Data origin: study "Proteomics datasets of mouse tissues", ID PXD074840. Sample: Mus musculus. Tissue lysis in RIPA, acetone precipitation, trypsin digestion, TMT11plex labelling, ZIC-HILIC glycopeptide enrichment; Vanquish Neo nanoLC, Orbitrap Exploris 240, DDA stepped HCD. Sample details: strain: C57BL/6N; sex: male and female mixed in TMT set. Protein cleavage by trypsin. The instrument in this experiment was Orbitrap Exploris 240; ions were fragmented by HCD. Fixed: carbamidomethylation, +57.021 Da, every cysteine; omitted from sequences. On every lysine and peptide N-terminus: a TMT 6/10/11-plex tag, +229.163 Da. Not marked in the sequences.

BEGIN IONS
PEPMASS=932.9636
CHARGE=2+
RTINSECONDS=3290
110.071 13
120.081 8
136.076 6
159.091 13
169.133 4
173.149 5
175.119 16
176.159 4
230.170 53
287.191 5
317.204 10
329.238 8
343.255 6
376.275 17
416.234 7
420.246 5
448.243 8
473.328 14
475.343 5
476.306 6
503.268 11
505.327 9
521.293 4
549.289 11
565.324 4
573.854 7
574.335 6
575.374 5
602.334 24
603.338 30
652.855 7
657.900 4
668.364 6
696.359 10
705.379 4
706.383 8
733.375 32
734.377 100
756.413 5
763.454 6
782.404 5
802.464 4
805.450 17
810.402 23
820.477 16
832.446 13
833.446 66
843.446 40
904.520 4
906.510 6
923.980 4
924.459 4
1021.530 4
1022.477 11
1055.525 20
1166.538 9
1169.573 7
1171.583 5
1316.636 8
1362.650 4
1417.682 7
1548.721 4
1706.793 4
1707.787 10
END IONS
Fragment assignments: 175.119 is y1 +R; 503.268 is y4 +WAA; 602.334 is y5 +V; 756.413 is y7 +GP; 843.446 is y8 +S; 1055.525 is y10 +PD; 1169.573 is y11 +N; 1316.636 is y12 +F; 1417.682 is y13 +T; 317.204 is b1 +S; 448.243 is b2 +M; 549.289 is b3 +T; 696.359 is b4 +F; 810.402 is b5 +N; 1022.477 is b7 +PD; 1166.538 is b9 +SG; 1362.650 is b11 +PV; 1548.721 is b12 +W; 420.246 is a2; 521.293 is a3; 668.364 is a4; 782.404 is a5; 924.459 is prec-NH3²⁺; 120.081 is imm(F); 159.091 is imm(W); 230.170 is tag ion
First choice: SMTFNPDSGPVWAAR (firm, 99%)
PTMs: only the fixed ones; Elemental formula: C80[13C]4H126N21[15N]O24S; Precursor mass error: -0.8 ppm; Explained intensity: 41%; Cleavages seen: 12 of 14; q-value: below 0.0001; Observed mass: 1863.913 Da